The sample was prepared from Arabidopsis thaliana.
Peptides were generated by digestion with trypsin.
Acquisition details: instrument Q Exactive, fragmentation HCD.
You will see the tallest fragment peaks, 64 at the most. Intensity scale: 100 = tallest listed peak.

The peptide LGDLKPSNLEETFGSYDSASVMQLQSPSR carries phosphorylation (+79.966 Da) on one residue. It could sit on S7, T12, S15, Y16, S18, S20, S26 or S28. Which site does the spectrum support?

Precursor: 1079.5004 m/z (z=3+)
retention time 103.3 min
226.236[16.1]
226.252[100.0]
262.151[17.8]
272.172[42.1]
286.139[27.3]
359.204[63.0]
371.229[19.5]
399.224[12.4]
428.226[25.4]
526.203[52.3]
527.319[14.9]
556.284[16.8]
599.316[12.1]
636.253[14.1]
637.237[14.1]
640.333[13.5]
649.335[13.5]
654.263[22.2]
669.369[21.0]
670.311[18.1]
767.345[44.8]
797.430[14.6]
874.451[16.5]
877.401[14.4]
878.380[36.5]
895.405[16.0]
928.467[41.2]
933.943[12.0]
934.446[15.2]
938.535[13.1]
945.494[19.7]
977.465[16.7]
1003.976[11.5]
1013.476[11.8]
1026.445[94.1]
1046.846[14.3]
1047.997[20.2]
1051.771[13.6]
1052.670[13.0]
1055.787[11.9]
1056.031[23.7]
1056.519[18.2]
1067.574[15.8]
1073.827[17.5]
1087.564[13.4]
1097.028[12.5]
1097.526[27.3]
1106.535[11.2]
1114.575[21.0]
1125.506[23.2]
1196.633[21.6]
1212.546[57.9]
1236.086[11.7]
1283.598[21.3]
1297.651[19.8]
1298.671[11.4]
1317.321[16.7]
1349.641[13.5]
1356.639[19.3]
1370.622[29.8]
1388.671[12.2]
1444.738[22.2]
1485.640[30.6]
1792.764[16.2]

The residue carrying it is S26: LGDLKPSNLEETFGSYDSASVMQLQS(ph)PSR. Placement on S26 fits y2 at 262.151 and y3 at 359.204; placement on S28 does not. The site that agrees with y4 at 526.203, y6 at 767.345 and y8 at 1026.445 is S26 and not S20. A modification at S26 accounts for y4 at 526.203, y8 at 1026.445 and y10 at 1212.546, whereas one at S18 does not.

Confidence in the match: 95%
Peak annotations: 262.15 (y2) | 359.20 (y3) | 526.20 (y4) | 654.26 (y5) | 767.35 (y6) | 895.41 (y7) | 1026.45 (y8) | 1125.51 (y9) | 1212.55 (y10) | 1370.62 (y12) | 1485.64 (y13) | 1792.76 (y16) | 286.14 (b3) | 399.22 (b4) | 527.32 (b5) | 938.54 (b9) | 1067.57 (b10) | 1297.65 (b12) | 649.34 (b12²⁺) | 1444.74 (b13) | 933.94 (b17²⁺) | 977.47 (b18²⁺) | 428.23 (y4-H3PO4) | 556.28 (y5-H3PO4) | 636.25 (y5-H2O) | 637.24 (y5-NH3) | 669.37 (y6-H3PO4) | 797.43 (y7-H3PO4) | 877.40 (y7-H2O) | 878.38 (y7-NH3) | 928.47 (y8-H3PO4) | 1114.58 (y10-H3PO4) | 640.33 (b12-H2O²⁺) | 1003.98 (b19-H2O²⁺) | 1097.03 (b21-H2O²⁺) | 1097.53 (b21-NH3²⁺) | 371.23 (a4) | 1046.85 (precursor-H3PO4³⁺) | 1073.83 (precursor-NH3³⁺) | 934.45 (b17²⁺ M+1)